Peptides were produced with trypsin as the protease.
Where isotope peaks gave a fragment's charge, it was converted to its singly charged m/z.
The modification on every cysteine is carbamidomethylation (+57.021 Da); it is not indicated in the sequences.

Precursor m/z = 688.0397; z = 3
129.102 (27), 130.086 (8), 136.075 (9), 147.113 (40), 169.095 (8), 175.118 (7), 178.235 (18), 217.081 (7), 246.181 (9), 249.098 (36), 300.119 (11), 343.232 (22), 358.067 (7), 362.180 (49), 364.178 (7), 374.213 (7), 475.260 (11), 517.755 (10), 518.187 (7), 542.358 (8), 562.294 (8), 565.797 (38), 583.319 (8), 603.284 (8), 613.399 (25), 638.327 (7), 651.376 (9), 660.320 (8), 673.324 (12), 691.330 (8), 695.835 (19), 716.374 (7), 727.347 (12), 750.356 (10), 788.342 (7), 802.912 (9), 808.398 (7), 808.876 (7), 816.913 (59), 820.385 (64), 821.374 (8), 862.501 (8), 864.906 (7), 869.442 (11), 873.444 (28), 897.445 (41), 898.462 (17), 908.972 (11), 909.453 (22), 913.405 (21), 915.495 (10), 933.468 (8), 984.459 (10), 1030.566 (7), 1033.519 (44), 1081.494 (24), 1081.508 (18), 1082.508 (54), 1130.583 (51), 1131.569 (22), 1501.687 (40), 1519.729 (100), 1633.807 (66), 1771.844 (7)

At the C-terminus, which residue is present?
K, lysine.

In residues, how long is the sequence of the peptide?
Its length is 18 residues.

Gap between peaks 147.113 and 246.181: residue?
Gap of 99.068 observed, consistent with residue mass 99.068 for valine (V).

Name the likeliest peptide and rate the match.
QRVDNNVAHLQDELIAVK
How sure: very high, 99%

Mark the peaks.
1519.73 b13
816.91 b14 2+
1130.58 b10-NH3
897.45 b8
147.11 y1
1501.69 b13-H2O
565.80 b10-NH3 2+
873.44 b15 2+
129.10 y1-H2O
695.84 b12 2+
727.35 b6
908.97 b16 2+
517.76 b9 2+
246.18 y2
130.09 y1-NH3
364.18 b6 2+
638.33 b11 2+
808.40 b7-H2O

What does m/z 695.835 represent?
The signal at m/z 695.835 is annotated b12 2+: the first 12 residues (QRVDNNVAHLQD), charge 2+.

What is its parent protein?
Ecotropic viral integration site 5 ortholog isoform X1 (LOC118262603, A0A9R0EF62, Spodoptera frugiperda), residues 554 to 571 (not unique: other genes encoding it, 2).

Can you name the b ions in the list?
b6, b8, b9, b11, b12, b13, b14, b15 and b16.

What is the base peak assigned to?
The ion observed at m/z 1519.729 is b13. It represents the first 13 residues (QRVDNNVAHLQDE), charge 1+.